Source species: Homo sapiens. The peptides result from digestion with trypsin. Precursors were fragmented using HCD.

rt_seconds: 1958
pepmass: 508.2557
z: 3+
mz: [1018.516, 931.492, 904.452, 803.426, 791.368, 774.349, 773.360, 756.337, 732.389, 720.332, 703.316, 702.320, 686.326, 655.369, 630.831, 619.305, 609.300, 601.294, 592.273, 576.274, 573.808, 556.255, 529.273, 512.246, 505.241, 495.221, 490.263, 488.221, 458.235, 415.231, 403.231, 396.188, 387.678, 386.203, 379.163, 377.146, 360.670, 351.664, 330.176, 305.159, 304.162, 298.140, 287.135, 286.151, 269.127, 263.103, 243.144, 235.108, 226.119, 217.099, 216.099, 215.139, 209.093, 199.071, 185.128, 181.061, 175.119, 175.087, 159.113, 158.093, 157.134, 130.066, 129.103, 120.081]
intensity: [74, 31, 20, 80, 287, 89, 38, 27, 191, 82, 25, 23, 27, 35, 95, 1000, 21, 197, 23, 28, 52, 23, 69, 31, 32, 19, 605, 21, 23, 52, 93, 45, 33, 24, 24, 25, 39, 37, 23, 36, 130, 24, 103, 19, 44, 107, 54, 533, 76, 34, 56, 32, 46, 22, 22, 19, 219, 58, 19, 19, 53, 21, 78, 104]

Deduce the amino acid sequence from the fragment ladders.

Neutral precursor mass: 1521.745 Da, from m/z 508.2557 at charge 3+.

Starting from water plus a proton (19.018), the y series reads from the C-terminus:
y1 175.119: +156.101 = R
y2 304.162: +129.043 = E
y3 403.231: +99.069 = V
y4 490.263: +87.032 = S
y5 619.305: +129.042 = E
y6 732.389: +113.084 = L/I
y7 803.426: +71.037 = A
y8 931.492: +128.066 = Q
y9 1018.516: +87.024 = S
MH+ exceeds the last y ion by 504.24, corresponding to an open gap

b ladder as read from the N-terminus, with a proton (1.007) as the base:
b2 263.103: +262.096 = a gap (could be D + F, or M + M, in either order)
b3 377.146: +114.043 = N
b4 505.241: +128.095 = K
b5 592.273: +87.032 = S
b6 720.332: +128.059 = Q
b7 791.368: +71.036 = A
b8 904.452: +113.084 = L/I

Reading, N- to C-terminus: <262.096>NKSQALESVER (unresolved stretches are given as masses). Any L could be I.

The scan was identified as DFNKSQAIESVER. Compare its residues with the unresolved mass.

The gap of 262.096 is DF, calculated 262.095.
Peptide mass: 1521.742 Da (calculated).

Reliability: 99%
What each peak is: 120.081 -> immonium F, 157.134 -> internal-AI-CO, 158.093 -> y1-NH3+, 175.119 -> y1+, 185.128 -> internal-AI, 216.099 -> internal-SQ, 235.108 -> a2+, 243.144 -> internal-NK, 263.103 -> b2+, 286.151 -> y2-H2O+, 287.135 -> y2-NH3+, 304.162 -> y2+, 330.176 -> internal-NKS, 351.664 -> b6-H2O++, 360.670 -> b6++, 377.146 -> b3+, 386.203 -> y3-NH3+, 387.678 -> b7-NH3++, 396.188 -> b7++, 403.231 -> y3+, 415.231 -> internal-KSQA, 458.235 -> internal-NKSQ, 490.263 -> y4+, 505.241 -> b4+, 573.808 -> y10++, 592.273 -> b5+, 601.294 -> y5-H2O+, 619.305 -> y5+, 630.831 -> y11++, 702.320 -> b6-H2O+, 720.332 -> b6+, 732.389 -> y6+, 773.360 -> b7-H2O+, 774.349 -> b7-NH3+, 791.368 -> b7+, 803.426 -> y7+, 904.452 -> b8+, 931.492 -> y8+, 1018.516 -> y9+